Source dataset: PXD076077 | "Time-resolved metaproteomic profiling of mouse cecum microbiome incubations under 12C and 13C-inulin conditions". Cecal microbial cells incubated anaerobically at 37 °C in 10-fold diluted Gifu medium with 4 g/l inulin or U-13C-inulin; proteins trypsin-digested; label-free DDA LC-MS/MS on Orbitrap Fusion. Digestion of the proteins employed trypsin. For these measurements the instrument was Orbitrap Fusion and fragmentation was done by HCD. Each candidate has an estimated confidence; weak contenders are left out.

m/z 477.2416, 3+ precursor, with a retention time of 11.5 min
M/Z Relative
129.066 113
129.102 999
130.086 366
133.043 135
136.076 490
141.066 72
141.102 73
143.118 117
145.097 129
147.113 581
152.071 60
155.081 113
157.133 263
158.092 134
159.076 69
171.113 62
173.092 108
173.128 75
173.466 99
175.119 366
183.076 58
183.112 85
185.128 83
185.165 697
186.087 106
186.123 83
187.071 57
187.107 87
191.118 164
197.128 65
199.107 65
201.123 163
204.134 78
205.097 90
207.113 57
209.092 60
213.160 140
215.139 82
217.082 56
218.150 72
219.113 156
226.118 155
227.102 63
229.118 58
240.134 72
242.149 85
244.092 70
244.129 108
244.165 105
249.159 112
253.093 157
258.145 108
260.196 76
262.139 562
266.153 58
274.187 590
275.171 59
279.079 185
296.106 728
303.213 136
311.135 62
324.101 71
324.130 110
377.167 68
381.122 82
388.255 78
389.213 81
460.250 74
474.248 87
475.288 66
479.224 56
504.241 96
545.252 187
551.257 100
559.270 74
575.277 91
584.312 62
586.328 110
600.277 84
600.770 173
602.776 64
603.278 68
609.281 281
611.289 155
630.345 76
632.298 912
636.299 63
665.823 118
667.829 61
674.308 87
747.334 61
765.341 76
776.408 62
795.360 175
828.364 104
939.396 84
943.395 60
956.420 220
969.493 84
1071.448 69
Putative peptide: VLQGERPMAADDK
Conf.: 99%
Elemental formula: C59H100N18O21S
Calculated mass: 1428.7031 Da
Explained intensity: 29%
Bonds covered: 7 of 12
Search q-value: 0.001
Precursor neutral mass: 1428.703 Da
Annotation: 147.113 -> y1; 262.139 -> y2; 377.167 -> y3; 747.334 -> y7; 545.252 -> y10^2; 609.281 -> y11^2; 665.823 -> y12^2; 213.160 -> b2; 129.102 -> y1-H2O; 130.086 -> y1-NH3; 244.129 -> y2-H2O; 600.277 -> y11-H2O^2; 600.770 -> y11-NH3^2; 185.165 -> a2